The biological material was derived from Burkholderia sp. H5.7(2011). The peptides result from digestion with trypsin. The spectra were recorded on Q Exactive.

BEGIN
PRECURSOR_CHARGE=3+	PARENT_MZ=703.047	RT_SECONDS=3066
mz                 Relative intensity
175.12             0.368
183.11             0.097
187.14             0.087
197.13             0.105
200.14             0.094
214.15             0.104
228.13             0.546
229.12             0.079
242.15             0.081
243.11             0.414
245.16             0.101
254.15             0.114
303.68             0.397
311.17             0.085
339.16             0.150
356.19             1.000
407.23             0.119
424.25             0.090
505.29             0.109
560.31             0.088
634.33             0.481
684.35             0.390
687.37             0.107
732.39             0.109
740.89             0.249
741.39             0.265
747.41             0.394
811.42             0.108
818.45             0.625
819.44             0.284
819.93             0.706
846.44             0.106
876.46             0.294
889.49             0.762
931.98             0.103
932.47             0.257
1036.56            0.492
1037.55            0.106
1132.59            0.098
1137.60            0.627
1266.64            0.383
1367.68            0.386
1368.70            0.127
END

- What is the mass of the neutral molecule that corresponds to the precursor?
  A neutral mass of 2106.119 Da follows from (m/z − 1.00728) × 3.

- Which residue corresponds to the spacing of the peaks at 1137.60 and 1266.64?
  Here the gap is 129.04, a match for glutamate (E) with its residue mass of 129.04.

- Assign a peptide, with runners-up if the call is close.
  INQIGTLTETFAAIEMAKR (prob. 99%)

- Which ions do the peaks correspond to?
  175.12 [y1]; 200.14 [a2]; 214.15 [internal-QI-28]; 228.13 [b2]; 242.15 [internal-QI]; 243.11 [internal-NQ]; 339.16 [b3-17]; 356.19 [b3]; 505.29 [y4]; 560.31 [y10-18^2]; 634.33 [y5]; 684.35 [y12^2]; 732.39 [y13-17^2]; 740.89 [y13^2]; 741.39 [y13^2 isotope]; 747.41 [y6]; 811.42 [y15-17^2]; 818.45 [y7]; 819.93 [y15^2]; 876.46 [y16^2]; 889.49 [y8]; 931.98 [y17-17^2]; 1036.56 [y9]; 1137.60 [y10]; 1266.64 [y11]; 1367.68 [y12]

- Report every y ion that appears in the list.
  y1, y4, y5, y6, y7, y8, y9, y10, y11, y12, y13, y15 and y16.

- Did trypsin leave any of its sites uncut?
  1, on the C-terminal side of K18.

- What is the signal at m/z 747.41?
  Identity of m/z 747.41: y6 - the last 6 residues (IEMAKR), charge 1+.